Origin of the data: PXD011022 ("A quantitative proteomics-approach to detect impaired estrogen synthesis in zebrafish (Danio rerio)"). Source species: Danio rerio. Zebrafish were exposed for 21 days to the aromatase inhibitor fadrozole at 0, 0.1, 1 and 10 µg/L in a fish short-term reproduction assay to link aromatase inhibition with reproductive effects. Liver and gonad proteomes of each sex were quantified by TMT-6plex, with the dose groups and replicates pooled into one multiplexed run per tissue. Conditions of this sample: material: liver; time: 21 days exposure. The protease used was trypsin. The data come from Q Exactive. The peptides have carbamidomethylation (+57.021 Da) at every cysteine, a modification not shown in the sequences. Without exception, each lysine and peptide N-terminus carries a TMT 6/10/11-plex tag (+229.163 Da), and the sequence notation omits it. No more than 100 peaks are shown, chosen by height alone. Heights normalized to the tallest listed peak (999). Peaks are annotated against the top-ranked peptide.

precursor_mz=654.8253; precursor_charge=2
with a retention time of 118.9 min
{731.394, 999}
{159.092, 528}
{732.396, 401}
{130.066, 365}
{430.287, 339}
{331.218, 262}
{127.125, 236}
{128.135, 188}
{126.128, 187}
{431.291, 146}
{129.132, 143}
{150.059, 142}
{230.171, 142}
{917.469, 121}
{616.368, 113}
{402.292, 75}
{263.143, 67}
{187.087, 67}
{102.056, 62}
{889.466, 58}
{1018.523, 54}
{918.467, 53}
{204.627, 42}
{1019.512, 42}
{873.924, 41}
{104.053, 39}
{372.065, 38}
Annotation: 150.059 [y1 +M] | 263.143 [y2 +L] | 331.218 [b1 +T] | 430.287 [b2 +V] | 616.368 [b3 +W] | 731.394 [b4 +D] | 917.469 [b5 +W] | 402.292 [a2] | 102.056 [E immonium] | 104.053 [M immonium] | 159.092 [W immonium] | 230.171 [whole tag] | 126.128 [reporter] | 127.125 [reporter] | 128.135 [reporter] | 129.132 [reporter] | 431.291 [b2 13C] | 732.396 [b4 13C] | 918.467 [b5 13C]
Leading candidate: TVWDWELM
Probability: 99%
Mods: only the fixed ones; Protein's organism: Danio rerio; Observed mass: 1307.636 Da; Peptide ends: one end was not made by the enzyme